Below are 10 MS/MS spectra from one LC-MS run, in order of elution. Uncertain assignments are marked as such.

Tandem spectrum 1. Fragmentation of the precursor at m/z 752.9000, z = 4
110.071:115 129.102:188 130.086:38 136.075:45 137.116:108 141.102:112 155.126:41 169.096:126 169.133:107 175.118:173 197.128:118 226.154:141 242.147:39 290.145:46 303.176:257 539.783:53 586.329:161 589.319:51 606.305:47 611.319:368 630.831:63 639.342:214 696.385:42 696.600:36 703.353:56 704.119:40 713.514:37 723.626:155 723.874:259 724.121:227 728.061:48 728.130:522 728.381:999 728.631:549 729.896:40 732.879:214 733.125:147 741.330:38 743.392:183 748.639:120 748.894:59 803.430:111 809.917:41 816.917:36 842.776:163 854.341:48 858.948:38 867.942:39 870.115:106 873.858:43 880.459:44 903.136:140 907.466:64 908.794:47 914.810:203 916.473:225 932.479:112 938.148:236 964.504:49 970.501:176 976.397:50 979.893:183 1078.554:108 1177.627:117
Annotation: y1+ = 175.118; y2+ = 303.176; y10++ = 639.342; y13++ = 803.430; y14++ = 867.942; y15++ = 916.473; y15+++ = 611.319; y21+++ = 842.776; y24+++ = 938.148; y25+++ = 970.501; y25++++ = 728.130; b2+ = 197.128; b11+ = 1177.627; b11++ = 589.319; b15++ = 809.917; y10-NH3++ = 630.831; y14-H2O++ = 858.948; y15-H2O++ = 907.466; a2+ = 169.133; precursor-NH3++++ = 748.639; y25++++ iso1 = 728.381; y25++++ iso2 = 728.631; precursor-NH3++++ iso1 = 748.894
Peptide call: VPASQPRPESKPESQIPPQRPQRDQR
Conf.: 90%
Elemental formula: C127H210N44O41 | From protein: Ras GTPase-activating protein-binding protein 1 (G3BP1, Q13283) | Residues: 277-302 | Organism: Homo sapiens

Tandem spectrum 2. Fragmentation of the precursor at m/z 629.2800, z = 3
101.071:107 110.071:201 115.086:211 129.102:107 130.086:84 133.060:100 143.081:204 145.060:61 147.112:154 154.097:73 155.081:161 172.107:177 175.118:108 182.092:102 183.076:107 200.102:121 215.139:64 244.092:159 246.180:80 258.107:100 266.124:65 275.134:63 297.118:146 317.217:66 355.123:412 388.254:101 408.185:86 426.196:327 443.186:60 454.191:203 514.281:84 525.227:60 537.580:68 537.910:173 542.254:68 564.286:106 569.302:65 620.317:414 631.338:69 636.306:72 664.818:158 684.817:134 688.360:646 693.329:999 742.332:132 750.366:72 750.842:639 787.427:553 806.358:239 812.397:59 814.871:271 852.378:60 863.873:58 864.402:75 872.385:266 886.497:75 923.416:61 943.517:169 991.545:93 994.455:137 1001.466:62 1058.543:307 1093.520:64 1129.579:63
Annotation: y1+ = 175.118; y5+ = 564.286; y6+ = 750.366; y7+ = 864.402; y8+ = 1001.466; y11++ = 636.306; y12++ = 664.818; y13++ = 693.329; y14++ = 750.842; y15++ = 814.871; y16++ = 872.385; b2+ = 143.081; b3+ = 258.107; y13-NH3++ = 684.817; y14-NH3++ = 742.332; y15-NH3++ = 806.358; y16-NH3++ = 863.873; a2+ = 115.086; Q immonium = 101.071; H immonium = 110.071
Peptide call: AADQN(deam)GGGGRHNWGQGFR
Conf.: 90%
Elemental formula: C78H112N30O26 | From protein: Derlin-1 (DERL1, Q9BUN8) | Residues: 230-247 | Organism: Homo sapiens

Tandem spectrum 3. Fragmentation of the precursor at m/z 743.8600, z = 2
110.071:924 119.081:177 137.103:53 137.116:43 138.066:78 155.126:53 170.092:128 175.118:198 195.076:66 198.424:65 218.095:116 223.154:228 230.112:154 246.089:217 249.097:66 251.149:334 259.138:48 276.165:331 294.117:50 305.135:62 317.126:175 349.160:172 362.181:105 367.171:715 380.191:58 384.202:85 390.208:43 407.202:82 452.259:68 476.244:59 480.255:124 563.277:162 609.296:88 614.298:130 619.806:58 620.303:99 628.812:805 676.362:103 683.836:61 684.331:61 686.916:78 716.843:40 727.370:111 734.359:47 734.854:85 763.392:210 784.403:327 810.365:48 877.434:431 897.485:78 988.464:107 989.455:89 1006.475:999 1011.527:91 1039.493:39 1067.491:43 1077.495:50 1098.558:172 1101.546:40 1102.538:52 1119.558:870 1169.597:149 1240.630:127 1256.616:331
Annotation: y1+ = 175.118; y2+ = 276.165; y4+ = 476.244; y5+ = 563.277; y6+ = 676.362; y7+ = 763.392; y8+ = 877.434; y9+ = 1006.475; y10+ = 1119.558; y11+ = 1256.616; y11++ = 628.812; b2+ = 230.112; b3+ = 367.171; b4+ = 480.255; b5+ = 609.296; b7+ = 810.365; y2-NH3+ = 259.138; y9-H2O+ = 988.464; y9-NH3+ = 989.455; y10-H2O+ = 1101.546; y10-NH3+ = 1102.538; y11-H2O++ = 619.806; y11-NH3++ = 620.303; y12-H2O++ = 683.836; y12-NH3++ = 684.331; b3-H2O+ = 349.160; a4+ = 452.259; precursor-H2O++ = 734.359; precursor-NH3++ = 734.854; int. HL-CO = 223.154; int. HL = 251.149; int. HLE-H2O = 362.181; int. HLE = 380.191; H immonium = 110.071
Peptide call: TQHLENSLSAETR as its M+1 isotope
Conf.: 90%
Elemental formula: C60H100N20O24 | From protein: Macoilin (MACO1, Q8N5G2) | Residues: 565-577 | Organism: Homo sapiens

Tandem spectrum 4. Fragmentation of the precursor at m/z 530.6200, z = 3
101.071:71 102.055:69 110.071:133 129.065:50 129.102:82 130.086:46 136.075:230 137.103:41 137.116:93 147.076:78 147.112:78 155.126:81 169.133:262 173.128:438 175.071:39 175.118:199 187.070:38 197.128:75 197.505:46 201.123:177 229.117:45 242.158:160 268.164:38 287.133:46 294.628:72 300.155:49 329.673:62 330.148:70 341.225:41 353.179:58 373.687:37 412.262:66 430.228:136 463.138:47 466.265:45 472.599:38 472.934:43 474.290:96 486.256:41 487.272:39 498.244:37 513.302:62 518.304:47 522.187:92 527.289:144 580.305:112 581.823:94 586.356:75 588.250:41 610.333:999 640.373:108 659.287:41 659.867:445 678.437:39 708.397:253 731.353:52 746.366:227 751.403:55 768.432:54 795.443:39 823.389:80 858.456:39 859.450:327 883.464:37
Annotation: y1+ = 175.118; y9+ = 795.443; y13++ = 581.823; y14++ = 610.333; y15++ = 659.867; y16++ = 708.397; y16+++ = 472.599; b2+ = 175.071; b4-H2O+ = 353.179; a2+ = 147.076; y16+++ iso1 = 472.934
Peptide call: SSPVGGGPRGPAGPALGR
Conf.: 90%
Elemental formula: C67H112N24O21 | From protein: Cdc42 effector protein 1 (CDC42EP1, Q00587) | Residues: 302-319 | Organism: Homo sapiens

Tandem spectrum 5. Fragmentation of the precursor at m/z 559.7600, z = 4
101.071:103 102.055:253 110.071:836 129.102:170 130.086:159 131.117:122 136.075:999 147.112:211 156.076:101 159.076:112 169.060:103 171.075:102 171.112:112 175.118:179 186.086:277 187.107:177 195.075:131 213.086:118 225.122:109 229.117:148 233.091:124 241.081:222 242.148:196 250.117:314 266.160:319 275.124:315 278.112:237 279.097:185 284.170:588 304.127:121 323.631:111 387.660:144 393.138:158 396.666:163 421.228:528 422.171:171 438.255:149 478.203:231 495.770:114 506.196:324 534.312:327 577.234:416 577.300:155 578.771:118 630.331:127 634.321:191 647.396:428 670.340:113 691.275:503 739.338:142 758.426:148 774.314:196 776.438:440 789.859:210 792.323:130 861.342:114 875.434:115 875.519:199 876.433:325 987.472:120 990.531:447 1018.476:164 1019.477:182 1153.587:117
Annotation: y1+ = 147.112; y2+ = 284.170; y3+ = 421.228; y4+ = 534.312; y5+ = 647.396; y6+ = 776.438; y7++ = 438.255; y8+ = 990.531; y8++ = 495.770; y9+ = 1153.587; y9++ = 577.300; y1-H2O+ = 129.102; y1-NH3+ = 130.086; y2-H2O+ = 266.160; y6-H2O+ = 758.426; b2-H2O+ = 241.081; b4-H2O+ = 506.196; b5-H2O+ = 577.234; b6-H2O+ = 691.275; b7-H2O+ = 792.323; b7-H2O++ = 396.666; a1+ = 102.055; int. SA = 159.076; int. AN = 186.086; int. VE = 229.117; int. HH = 275.124; int. N(deam)Y = 279.097; Q immonium = 101.071; H immonium = 110.071; Y immonium = 136.075
Peptide call: EEQHANTSAN(deam)YDVELLHHK
Conf.: 85%
Alternatives: EEQHANTSANYDVELLHHK as its M+1 isotope, probability 5%; EEQHAN(deam)TSANYDVELLHHK, probability 5%
Elemental formula: C95H142N28O35 | From protein: Integrator complex subunit 13 (INTS13, Q9NVM9) | Residues: 269-287 | Organism: Homo sapiens

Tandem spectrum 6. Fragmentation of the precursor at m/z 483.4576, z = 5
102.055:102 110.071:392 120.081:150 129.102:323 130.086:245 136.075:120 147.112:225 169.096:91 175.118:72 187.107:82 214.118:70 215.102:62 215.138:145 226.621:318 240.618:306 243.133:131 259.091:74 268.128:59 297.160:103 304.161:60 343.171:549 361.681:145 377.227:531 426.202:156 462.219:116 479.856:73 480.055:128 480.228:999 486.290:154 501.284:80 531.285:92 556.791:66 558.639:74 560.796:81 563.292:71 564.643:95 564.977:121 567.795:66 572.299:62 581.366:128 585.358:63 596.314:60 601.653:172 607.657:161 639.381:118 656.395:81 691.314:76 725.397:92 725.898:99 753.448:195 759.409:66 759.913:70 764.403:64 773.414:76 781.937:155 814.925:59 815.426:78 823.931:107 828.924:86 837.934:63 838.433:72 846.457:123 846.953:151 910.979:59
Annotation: y1+ = 147.112; y12++ = 725.397; y13++ = 781.937; y14++ = 846.457; y14+++ = 564.643; y15++ = 910.979; y15+++ = 607.657; b3+ = 343.171; b4+ = 480.228; b4++ = 240.618; b5++ = 297.160; b6++ = 361.681; b7++ = 426.202; y1-H2O+ = 129.102; y1-NH3+ = 130.086; b4-H2O+ = 462.219; precursor-H2O^5 = 479.856; precursor-NH3^5 = 480.055; int. LE-CO = 215.138; int. LE = 243.133; int. EE = 259.091; E immonium = 102.055; H immonium = 110.071; y14+++ iso1 = 564.977; y12++ iso1 = 725.898; y14++ iso1 = 846.953
Peptide call: RADHLEELLEQHRRPTPSTK
Conf.: 90%
Elemental formula: C102H169N35O33 | From protein: Centrosomal protein of 131 kDa (CEP131, Q9UPN4) | Residues: 1064-1083 | Organism: Homo sapiens

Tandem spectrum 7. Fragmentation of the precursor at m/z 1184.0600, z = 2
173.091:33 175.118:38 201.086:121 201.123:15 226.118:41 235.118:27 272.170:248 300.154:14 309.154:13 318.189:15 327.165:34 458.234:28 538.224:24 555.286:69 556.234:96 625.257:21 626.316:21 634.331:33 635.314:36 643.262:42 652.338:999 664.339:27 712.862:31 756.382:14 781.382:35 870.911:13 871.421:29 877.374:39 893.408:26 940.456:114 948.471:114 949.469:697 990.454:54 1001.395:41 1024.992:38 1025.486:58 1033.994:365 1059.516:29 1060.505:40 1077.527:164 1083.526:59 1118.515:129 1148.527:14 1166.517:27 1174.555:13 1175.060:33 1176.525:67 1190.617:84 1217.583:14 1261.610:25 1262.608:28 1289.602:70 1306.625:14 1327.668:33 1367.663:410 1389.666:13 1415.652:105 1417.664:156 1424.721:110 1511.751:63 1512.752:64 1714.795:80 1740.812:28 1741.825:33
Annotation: y1+ = 175.118; y2+ = 272.170; y4+ = 458.234; y5+ = 555.286; y6+ = 652.338; y7+ = 781.382; y9+ = 949.469; y10+ = 1077.527; y11+ = 1190.617; y12+ = 1327.668; y12++ = 664.339; y13+ = 1424.721; y13++ = 712.862; y14+ = 1511.751; y14++ = 756.382; y17+ = 1740.812; y17++ = 870.911; y21++ = 1033.994; y22++ = 1083.526; b2+ = 201.086; b3+ = 300.154; b7+ = 626.316; b13+ = 1176.525; b14+ = 1289.602; b15+ = 1417.664; b18+ = 1714.795; y6-H2O+ = 634.331; y6-NH3+ = 635.314; y10-H2O+ = 1059.516; y10-NH3+ = 1060.505; y21-H2O++ = 1024.992; y21-NH3++ = 1025.486; a2+ = 173.091; a13+ = 1148.527; a14+ = 1261.610; a15+ = 1389.666; precursor-H2O++ = 1174.555; precursor-NH3++ = 1175.060; int. QP = 226.118; int. PH = 235.118; int. PGAT = 327.165; a14+ iso1 = 1262.608; y14+ iso1 = 1512.752; y17+ iso1 = 1741.825
Peptide call: AEVPGATGGDSPHLQPAEPPGEPR as its M+1 isotope
Conf.: 90%
Elemental formula: C101H156N30O36 | From protein: Myelin expression factor 2 (MYEF2, Q9P2K5) | Residues: 7-30 | Organism: Homo sapiens

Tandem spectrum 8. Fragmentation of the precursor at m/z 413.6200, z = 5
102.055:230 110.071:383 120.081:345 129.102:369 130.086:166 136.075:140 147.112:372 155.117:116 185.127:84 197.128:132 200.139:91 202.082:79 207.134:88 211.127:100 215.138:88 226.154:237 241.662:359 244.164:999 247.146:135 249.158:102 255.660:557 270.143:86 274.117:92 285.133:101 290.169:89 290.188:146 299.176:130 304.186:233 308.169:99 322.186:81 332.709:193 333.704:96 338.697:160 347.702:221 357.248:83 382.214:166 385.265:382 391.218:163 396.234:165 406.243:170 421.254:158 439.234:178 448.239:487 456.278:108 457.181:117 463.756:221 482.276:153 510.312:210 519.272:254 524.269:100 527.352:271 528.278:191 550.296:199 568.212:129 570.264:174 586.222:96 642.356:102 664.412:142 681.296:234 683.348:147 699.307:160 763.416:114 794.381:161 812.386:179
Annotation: y1+ = 147.112; y2+ = 244.164; y3+ = 357.248; y5+ = 527.352; y6+ = 664.412; y6++ = 332.709; y7++ = 406.243; y8++ = 463.756; y9++ = 528.278; b4++ = 207.134; b5+ = 510.312; b5++ = 255.660; b6++ = 304.186; b7++ = 347.702; b8++ = 391.218; y1-H2O+ = 129.102; y1-NH3+ = 130.086; y2-H2O+ = 226.154; y9-H2O++ = 519.272; b4-NH3+ = 396.234; b5-NH3++ = 247.146; b7-H2O++ = 338.697; b8-H2O+ = 763.416; b8-H2O++ = 382.214; int. FH = 285.133; int. HGL = 308.169; int. HGLL = 421.254; int. DFHG = 457.181; E immonium = 102.055; H immonium = 110.071; F immonium = 120.081
Peptide call: KRGAPPSSN(deam)IEDFHGLLPK
Conf.: 60%
Alternatives: KRGAPPSSNIEDFHGLLPK as its M+1 isotope, probability 35%
The 1 Da shift has two readings: isotope or deamidation.
From protein: Matrin-3 (MATR3, P43243) | Residues: 269-287 | Organism: Homo sapiens

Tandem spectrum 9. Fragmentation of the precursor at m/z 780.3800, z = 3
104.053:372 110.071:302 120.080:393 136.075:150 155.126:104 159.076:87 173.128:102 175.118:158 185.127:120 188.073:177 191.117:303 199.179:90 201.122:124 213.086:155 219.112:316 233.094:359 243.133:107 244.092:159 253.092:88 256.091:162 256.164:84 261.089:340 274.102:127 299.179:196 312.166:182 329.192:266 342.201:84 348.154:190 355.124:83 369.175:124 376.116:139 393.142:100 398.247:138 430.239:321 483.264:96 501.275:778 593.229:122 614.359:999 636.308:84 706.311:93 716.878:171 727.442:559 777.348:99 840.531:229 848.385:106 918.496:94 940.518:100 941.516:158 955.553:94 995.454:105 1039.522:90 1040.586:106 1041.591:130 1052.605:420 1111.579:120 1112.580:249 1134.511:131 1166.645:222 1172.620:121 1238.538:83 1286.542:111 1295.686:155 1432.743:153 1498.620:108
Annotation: y1+ = 175.118; y3+ = 329.192; y4+ = 430.239; y5+ = 501.275; y6+ = 614.359; y7+ = 727.442; y8+ = 840.531; y9+ = 955.553; y10+ = 1052.605; y11+ = 1166.645; y12+ = 1295.686; y13+ = 1432.743; y13++ = 716.878; b2+ = 261.089; b3+ = 376.116; b11+ = 1286.542; b13+ = 1498.620; y3-NH3+ = 312.166; y5-H2O+ = 483.264; a2+ = 233.094; int. AL = 185.127; int. FA-CO = 191.117; int. PD = 213.086; int. FA = 219.112; int. DQ = 244.092; int. AAL = 256.164; int. DII = 342.201; M immonium = 104.053; H immonium = 110.071; F immonium = 120.080
Peptide call: MEDQFAALHENPDIIIATPGR as its M+1 isotope
Conf.: 85%
Elemental formula: C102H160N28O33S | From protein: ATP-dependent RNA helicase DDX54 (DDX54, Q8TDD1) | Residues: 206-226 | Organism: Homo sapiens

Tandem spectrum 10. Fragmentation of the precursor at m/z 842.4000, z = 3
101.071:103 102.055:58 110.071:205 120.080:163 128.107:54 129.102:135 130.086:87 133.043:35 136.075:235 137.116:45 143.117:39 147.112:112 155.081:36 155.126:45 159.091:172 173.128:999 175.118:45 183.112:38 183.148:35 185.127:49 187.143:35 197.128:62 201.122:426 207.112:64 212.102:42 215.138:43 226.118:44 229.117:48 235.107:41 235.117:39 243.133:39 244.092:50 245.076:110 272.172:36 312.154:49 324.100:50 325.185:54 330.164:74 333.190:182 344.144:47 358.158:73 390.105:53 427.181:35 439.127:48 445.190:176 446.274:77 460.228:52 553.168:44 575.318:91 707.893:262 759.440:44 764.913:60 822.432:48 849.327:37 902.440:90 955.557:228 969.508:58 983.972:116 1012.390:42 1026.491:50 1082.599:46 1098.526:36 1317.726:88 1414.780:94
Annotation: y1+ = 147.112; y2+ = 333.190; y3+ = 446.274; y4+ = 575.318; y6+ = 759.440; y8+ = 955.557; y11+ = 1317.726; y12+ = 1414.780; y12++ = 707.893; y13++ = 764.913; y14++ = 822.432; y15++ = 902.440; y16++ = 983.972; b2+ = 201.122; b3+ = 330.164; b4+ = 445.190; y1-H2O+ = 129.102; y1-NH3+ = 130.086; b2-H2O+ = 183.112; b3-H2O+ = 312.154; b4-H2O+ = 427.181; a2+ = 173.128; int. AI = 185.127; int. PV = 197.128; int. NP = 212.102; int. IE-CO = 215.138; int. QP = 226.118; int. VE = 229.117; int. PH = 235.117; int. IE = 243.133; int. ED = 245.076; int. YC(cam) = 324.100; int. QPV = 325.185; int. VED = 344.144; int. EDI = 358.158; int. C(cam)DN = 390.105; int. YC(cam)D = 439.127; int. PPHQ = 460.228; int. YC(cam)DN = 553.168; Q immonium = 101.071; E immonium = 102.055; H immonium = 110.071; C(cam) immonium = 133.043; Y immonium = 136.075; W immonium = 159.091
Peptide call: TVEDIYC(cam)DNPPHQPVAIELWK as its M+1 isotope
Conf.: 90%
Elemental formula: C114H170N28O35S | From protein: NADH dehydrogenase (ubiquinone) complex I, assembly factor 6 (NDUFAF6, Q330K2) | Residues: 120-140 | Organism: Homo sapiens

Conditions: Sample organism: Homo sapiens. Experimental condition: strain: HEK293; material: cells; extract: total proteome; method: SILAC labelling; fraction: 10. Enzyme: trypsin. The technique used to fragment the peptides was HCD.